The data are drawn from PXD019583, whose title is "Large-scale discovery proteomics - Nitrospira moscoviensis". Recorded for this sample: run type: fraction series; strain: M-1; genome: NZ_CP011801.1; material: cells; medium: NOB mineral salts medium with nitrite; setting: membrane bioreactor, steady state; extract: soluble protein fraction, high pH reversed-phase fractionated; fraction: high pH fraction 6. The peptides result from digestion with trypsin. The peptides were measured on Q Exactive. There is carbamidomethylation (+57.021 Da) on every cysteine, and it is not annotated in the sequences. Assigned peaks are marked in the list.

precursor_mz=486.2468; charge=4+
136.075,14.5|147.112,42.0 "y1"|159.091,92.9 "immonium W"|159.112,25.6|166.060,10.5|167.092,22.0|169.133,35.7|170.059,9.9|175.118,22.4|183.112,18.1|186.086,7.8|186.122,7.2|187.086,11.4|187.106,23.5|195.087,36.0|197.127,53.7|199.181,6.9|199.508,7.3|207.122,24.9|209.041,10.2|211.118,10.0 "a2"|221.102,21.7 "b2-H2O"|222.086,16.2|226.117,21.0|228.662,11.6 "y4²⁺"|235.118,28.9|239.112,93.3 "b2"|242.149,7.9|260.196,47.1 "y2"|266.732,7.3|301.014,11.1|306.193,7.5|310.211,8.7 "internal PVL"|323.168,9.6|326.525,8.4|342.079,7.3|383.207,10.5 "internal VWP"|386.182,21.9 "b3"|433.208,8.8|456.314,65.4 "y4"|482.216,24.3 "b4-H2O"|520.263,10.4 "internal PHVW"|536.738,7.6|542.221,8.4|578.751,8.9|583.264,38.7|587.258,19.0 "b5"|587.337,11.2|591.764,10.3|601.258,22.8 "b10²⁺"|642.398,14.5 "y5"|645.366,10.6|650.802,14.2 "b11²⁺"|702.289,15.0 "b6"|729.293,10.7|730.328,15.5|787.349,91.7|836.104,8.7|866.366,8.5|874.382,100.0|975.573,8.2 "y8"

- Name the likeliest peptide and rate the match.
  - THFNSDQHPHVWPVLK: near certain
Looks chimeric with: VSGFTFCR (2+, m/z 487.23): y1 175.118, b2 187.106, y4 583.264, y5 730.328, y6 787.349, y7 874.382